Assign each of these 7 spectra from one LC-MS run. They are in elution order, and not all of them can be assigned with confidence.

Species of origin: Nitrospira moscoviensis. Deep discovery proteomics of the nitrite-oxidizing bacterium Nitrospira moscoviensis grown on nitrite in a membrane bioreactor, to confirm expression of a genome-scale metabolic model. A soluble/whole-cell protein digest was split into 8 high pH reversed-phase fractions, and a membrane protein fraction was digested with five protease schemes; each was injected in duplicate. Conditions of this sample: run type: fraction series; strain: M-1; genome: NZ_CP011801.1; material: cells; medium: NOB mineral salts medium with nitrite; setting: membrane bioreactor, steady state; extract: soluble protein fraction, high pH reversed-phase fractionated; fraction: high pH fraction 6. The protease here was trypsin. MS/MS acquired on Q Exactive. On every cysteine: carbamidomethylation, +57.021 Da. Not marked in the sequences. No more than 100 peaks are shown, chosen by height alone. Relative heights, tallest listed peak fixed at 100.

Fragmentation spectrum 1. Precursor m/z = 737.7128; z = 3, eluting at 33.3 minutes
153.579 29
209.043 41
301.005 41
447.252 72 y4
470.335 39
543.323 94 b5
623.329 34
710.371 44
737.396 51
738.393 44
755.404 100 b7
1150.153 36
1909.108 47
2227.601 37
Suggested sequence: RSTVVPDM[+15.9949]IGHTFAVHN[+0.9840]GKK
Reliability: about even
Measured neutral mass: 2210.117 Da

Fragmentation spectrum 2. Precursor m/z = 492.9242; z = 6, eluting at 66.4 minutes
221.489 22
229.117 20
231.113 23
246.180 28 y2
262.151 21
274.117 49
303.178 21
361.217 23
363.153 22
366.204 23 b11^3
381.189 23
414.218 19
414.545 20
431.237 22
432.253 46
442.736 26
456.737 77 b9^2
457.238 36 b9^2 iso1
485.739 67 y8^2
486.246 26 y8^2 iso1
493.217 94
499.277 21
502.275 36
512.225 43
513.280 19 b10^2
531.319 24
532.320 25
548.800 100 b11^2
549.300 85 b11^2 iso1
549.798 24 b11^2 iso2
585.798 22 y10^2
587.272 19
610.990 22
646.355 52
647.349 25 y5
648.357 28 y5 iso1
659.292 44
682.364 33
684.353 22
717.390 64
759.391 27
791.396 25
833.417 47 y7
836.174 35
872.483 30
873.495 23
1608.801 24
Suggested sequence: GPAVAHELHLAPVEFNVTVHGETYHVK as its M+1 isotope
Reliability: highly likely
Modified residues: none
Elemental formula: C135H203N37O38
Measured neutral mass: 2951.502 Da (M+1 peak)

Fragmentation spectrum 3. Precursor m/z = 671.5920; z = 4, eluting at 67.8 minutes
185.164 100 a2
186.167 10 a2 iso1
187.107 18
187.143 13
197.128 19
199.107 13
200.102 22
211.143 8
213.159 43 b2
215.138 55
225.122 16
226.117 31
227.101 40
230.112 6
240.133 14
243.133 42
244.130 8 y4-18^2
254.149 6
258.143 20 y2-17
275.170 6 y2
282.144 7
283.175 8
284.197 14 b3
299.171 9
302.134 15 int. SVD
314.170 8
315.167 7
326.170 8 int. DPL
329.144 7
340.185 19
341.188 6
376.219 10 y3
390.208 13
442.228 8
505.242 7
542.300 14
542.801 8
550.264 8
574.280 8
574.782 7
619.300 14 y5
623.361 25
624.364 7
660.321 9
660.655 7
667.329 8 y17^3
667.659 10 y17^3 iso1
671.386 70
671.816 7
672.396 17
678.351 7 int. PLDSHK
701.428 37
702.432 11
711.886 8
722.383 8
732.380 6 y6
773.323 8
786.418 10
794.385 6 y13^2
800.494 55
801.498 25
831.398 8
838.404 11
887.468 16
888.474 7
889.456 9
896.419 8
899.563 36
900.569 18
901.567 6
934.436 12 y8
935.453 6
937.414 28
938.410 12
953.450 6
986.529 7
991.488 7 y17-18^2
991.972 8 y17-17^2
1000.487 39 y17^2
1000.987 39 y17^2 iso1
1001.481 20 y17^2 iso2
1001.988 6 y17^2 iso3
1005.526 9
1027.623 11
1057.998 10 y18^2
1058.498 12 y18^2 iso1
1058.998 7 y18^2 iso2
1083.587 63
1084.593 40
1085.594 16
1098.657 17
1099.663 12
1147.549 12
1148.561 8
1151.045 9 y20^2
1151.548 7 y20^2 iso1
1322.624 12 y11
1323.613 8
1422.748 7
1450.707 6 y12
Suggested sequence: VIAVSVDPLDSHKGW[+31.9898]ISDINETQK
Reliability: highly likely
Modified residues: dioxidation on W15
Elemental formula: C117H187N31O41
Measured neutral mass: 2682.339 Da

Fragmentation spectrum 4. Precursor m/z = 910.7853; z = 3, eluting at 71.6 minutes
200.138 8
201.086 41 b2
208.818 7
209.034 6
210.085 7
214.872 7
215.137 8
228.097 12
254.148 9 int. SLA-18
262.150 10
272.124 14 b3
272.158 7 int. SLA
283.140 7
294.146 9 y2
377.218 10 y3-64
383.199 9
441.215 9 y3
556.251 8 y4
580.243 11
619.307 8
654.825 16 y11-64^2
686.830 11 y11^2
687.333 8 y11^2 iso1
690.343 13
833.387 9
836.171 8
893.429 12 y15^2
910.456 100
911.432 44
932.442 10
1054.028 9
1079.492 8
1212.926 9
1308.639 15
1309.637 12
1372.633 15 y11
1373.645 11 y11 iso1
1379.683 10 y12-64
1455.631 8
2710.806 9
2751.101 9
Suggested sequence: AEASSISLALENVAPPRPMTHDFM[+15.9949]K as its M+2 isotope
Reliability: highly likely
Modified residues: oxidation on M24
Elemental formula: C118H190N32O38S2
Measured neutral mass: 2729.334 Da (M+2 peak)

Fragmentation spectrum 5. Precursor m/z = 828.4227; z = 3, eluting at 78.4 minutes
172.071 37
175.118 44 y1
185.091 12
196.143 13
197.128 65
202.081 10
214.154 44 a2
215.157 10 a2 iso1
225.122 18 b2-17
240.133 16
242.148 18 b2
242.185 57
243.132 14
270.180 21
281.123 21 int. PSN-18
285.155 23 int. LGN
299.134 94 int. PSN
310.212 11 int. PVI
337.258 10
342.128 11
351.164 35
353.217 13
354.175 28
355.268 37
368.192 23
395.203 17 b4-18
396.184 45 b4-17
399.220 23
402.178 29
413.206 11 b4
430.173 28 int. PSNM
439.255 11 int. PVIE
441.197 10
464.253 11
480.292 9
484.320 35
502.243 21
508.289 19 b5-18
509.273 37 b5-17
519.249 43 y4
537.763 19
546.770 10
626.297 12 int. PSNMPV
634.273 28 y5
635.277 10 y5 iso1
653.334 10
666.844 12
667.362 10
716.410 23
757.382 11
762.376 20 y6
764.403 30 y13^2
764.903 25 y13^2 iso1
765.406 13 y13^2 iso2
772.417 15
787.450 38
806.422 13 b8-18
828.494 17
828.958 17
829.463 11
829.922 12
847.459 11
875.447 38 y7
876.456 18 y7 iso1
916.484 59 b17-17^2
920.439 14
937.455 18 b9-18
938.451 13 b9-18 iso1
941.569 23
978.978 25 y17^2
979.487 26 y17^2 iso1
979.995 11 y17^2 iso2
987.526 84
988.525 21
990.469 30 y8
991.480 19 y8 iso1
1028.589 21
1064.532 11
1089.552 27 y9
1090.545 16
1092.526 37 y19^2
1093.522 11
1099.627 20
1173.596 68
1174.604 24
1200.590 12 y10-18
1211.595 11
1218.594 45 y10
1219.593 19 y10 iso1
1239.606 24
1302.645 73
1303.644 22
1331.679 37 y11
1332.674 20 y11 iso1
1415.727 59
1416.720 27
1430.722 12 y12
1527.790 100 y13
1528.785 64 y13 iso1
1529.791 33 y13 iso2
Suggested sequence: QLGNLPSNMPVIEVDLKDNTER as its M+1 isotope
Reliability: almost certain
Modified residues: none
Elemental formula: C105H176N30O37S
Measured neutral mass: 2482.246 Da (M+1 peak)

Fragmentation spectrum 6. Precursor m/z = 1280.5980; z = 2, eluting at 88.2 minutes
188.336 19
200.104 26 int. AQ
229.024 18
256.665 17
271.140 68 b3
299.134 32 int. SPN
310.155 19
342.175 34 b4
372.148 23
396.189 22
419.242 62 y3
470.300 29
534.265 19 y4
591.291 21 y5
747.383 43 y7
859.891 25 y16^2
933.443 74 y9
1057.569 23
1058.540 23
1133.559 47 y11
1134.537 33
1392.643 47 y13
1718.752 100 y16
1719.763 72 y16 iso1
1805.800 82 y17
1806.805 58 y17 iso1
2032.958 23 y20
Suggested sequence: AAQAQGGGISPNDMQSLGEGVGDMLR as its M+1 isotope
Reliability: highly likely
Modified residues: none
Elemental formula: C103H171N33O39S2
Measured neutral mass: 2559.181 Da (M+1 peak)

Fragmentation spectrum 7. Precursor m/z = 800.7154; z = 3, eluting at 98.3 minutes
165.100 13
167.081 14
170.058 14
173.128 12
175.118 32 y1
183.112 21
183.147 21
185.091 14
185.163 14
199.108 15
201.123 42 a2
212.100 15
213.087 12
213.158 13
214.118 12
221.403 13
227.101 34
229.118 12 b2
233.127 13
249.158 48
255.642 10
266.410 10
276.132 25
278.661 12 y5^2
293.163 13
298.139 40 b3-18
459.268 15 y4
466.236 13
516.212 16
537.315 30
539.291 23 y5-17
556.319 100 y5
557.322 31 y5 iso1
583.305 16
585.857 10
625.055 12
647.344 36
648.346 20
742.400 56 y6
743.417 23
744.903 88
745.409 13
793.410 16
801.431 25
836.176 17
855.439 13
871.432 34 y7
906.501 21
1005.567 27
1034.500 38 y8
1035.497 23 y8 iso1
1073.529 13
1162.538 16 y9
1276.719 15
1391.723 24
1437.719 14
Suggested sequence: EVSPEAM[+15.9949]TVFQQYEWPGNIR as its M+3 isotope
Reliability: highly likely
Modified residues: oxidation on M7
Elemental formula: C107H157N27O34S
Measured neutral mass: 2399.124 Da (M+3 peak)